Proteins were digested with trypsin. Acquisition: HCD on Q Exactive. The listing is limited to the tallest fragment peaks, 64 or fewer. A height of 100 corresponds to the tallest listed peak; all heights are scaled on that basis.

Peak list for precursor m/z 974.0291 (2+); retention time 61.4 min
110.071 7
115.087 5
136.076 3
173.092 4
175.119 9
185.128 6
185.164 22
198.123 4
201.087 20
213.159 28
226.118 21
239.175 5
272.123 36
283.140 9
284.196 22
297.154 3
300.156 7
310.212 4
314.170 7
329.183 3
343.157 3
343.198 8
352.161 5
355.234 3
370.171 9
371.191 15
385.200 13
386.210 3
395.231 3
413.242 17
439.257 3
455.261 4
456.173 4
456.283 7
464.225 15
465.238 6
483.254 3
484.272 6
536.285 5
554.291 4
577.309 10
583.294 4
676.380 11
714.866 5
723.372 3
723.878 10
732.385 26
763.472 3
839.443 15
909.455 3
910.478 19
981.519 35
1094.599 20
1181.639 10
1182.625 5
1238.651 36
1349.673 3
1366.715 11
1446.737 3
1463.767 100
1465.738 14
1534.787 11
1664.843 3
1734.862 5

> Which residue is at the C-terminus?
R, arginine.

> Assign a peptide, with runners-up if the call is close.
VIAEAPQGSIAAYVISMAR, highly likely

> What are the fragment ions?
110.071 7 ?
115.087 5 ?
136.076 3 immonium Y
173.092 4 internal AE-CO
175.119 9 y1
185.128 6 internal IA
185.164 22 a2
198.123 4 internal PQ-CO
201.087 20 internal AE
213.159 28 b2
226.118 21 internal PQ
239.175 5 ?
272.123 36 internal AEA
283.140 9 internal PQG
284.196 22 b3
297.154 3 internal APQ
300.156 7 ?
310.212 4 ?
314.170 7 internal IAE
329.183 3 internal GSIA
343.157 3 ?
343.198 8 internal SIAA
352.161 5 ?
355.234 3 ?
370.171 9 internal PQGS
371.191 15 ?
385.200 13 ?
386.210 3 ?
395.231 3 b4-H2O
413.242 17 b4
439.257 3 ?
455.261 4 ?
456.173 4 ?
456.283 7 a5
464.225 15 y4
465.238 6 ?
483.254 3 internal PQGSI
484.272 6 b5
536.285 5 ?
554.291 4 internal PQGSIA
577.309 10 y5
583.294 4 ?
676.380 11 y6
714.866 5 ?
723.372 3 y14-H2O^2
723.878 10 y14-NH3^2
732.385 26 y14^2
763.472 3 ?
839.443 15 y7
909.455 3 ?
910.478 19 y8
981.519 35 y9
1094.599 20 y10
1181.639 10 y11
1182.625 5 ?
1238.651 36 y12
1349.673 3 y13-NH3
1366.715 11 y13
1446.737 3 y14-NH3
1463.767 100 y14
1465.738 14 ?
1534.787 11 y15
1664.843 3 ?
1734.862 5 y17